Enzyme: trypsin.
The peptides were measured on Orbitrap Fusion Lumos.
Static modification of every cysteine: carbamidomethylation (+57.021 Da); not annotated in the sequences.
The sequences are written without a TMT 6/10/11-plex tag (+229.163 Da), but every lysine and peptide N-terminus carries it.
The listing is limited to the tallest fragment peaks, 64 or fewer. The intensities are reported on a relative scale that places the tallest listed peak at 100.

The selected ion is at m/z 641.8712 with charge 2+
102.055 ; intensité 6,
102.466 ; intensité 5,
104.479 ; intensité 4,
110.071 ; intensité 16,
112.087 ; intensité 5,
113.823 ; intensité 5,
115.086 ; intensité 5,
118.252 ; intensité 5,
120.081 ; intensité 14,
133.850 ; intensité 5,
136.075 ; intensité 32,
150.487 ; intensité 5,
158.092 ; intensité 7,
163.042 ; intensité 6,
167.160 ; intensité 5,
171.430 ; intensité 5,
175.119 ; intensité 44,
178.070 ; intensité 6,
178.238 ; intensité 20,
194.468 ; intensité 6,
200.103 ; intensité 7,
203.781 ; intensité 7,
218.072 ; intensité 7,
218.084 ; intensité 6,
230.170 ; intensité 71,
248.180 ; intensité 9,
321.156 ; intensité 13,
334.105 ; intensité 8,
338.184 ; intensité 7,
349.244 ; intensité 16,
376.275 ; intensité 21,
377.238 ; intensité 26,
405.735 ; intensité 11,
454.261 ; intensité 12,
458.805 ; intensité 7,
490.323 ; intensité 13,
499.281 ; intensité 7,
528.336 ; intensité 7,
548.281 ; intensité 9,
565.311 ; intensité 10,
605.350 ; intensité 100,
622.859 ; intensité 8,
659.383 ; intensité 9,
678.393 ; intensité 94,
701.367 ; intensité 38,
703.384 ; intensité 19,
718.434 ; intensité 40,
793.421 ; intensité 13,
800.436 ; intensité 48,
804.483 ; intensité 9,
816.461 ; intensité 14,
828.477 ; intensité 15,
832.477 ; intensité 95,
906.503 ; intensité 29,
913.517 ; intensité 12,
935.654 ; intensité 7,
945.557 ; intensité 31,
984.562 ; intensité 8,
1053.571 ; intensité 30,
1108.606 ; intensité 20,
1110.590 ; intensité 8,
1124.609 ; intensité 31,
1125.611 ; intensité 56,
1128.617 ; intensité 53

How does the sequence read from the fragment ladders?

The precursor has m/z 641.8712 and charge 2+, which gives a neutral mass of 1281.728 Da.

y series, C-terminal end first, starting from the mass of water plus a proton (19.018):
y1 175.119: +156.101 = R
y2 338.184: +163.065 = Y
y4 565.311: +227.127 = a gap, perhaps A + R, or L/I + N, or Q + V
y5 678.393: +113.082 = L/I
y6 793.421: +115.028 = D
y7 906.503: +113.082 = L/I
From the last y ion up to MH+: 376.23 = F with the terminal +229.16

b ions read from the N-terminal end; the starting point is a proton (1.007):
b1 377.238: +376.231 = F with the terminal +229.16
b2 490.323: +113.085 = L/I
b3 605.350: +115.027 = D
b4 718.434: +113.084 = L/I
b5 832.477: +114.043 = N
b6 945.557: +113.080 = L/I
From the last b ion to the whole peptide (MH+ - H2O): 319.17 = a gap, perhaps R + Y

Match = FLDINLYR, mass (calc.) = 1281.728 Da. These steps cannot tell L from I.

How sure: 0.99
Fragment ions: 175.12 = y1; 338.18 = y2; 565.31 = y4; 678.39 = y5; 793.42 = y6; 906.50 = y7; 377.24 = b1; 490.32 = b2; 605.35 = b3; 718.43 = b4; 832.48 = b5; 945.56 = b6; 158.09 = y1-NH3; 321.16 = y2-NH3; 548.28 = y4-NH3; 349.24 = a1; 804.48 = a5; 112.09 = imm(R-NH3); 120.08 = imm(F); 136.08 = imm(Y); 230.17 = intact tag